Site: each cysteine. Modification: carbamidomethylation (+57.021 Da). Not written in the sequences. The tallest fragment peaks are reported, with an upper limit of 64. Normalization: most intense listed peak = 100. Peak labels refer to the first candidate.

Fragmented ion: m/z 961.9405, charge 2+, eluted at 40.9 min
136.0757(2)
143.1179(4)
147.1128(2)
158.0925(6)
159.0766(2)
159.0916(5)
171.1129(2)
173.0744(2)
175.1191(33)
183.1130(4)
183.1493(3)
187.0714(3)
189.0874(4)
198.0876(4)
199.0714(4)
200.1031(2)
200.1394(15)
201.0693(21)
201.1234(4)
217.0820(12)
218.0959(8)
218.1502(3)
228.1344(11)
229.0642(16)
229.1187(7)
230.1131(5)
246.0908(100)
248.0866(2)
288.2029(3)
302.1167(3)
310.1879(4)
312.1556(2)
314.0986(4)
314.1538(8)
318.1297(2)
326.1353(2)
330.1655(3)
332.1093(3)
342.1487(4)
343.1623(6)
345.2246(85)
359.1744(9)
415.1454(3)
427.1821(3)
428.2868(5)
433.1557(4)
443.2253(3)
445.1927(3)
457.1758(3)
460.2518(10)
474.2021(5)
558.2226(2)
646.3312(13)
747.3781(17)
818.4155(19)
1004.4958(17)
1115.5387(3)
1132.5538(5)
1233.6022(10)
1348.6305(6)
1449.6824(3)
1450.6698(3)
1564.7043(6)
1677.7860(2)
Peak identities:
175.1191,y1 +R
288.2029,y2 +I
345.2246,y3 +G
460.2518,y4 +D
646.3312,y5 +W
747.3781,y6 +T
818.4155,y7 +A
1004.4958,y8 +W
1132.5538,y9 +Q
1233.6022,y10 +T
1348.6305,y11 +D
1449.6824,y12 +T
1564.7043,y13 +D
1677.7860,y14 +I
246.0908,b2 +MN
359.1744,b3 +I
474.2021,b4 +D
158.0925,y1-NH3
443.2253,y4-NH3
229.0642,b2-NH3
342.1487,b3-NH3
457.1758,b4-NH3
558.2226,b5-NH3
218.0959,a2
143.1179,int. GI-CO
171.1129,int. GI
189.0874,int. DT-CO
199.0714,int. DT-H2O
200.1394,int. NI-CO
201.1234,int. ID-CO
217.0820,int. DT
228.1344,int. NI
229.1187,int. ID
230.1131,int. TQ
312.1556,int. IDT-H2O
314.0986,int. DTD-H2O
318.1297,int. TDT
330.1655,int. IDT
332.1093,int. DTD
343.1623,int. NID
433.1557,int. DTDT
445.1927,int. IDTD
159.0916,imm W
Proposed sequence: MNIDTDTQWATWDGIR - confident
Monoisotopic mass: 1921.8629 Da
Backbone bonds with an ion: 14 of 15
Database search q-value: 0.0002
Protein: Fructose-bisphosphate aldolase (fbaA, A0A191W1B9)
Location: 285-300
Species: Vibrio anguillarum
Neutral mass: 1921.866 Da
Order not fixed by the main ion series: M1-N2

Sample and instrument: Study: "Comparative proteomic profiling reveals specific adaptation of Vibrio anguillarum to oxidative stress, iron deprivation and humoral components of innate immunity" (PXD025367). Derived from Vibrio anguillarum. Protease: trypsin. How were the spectra acquired? On Q Exactive, using HCD.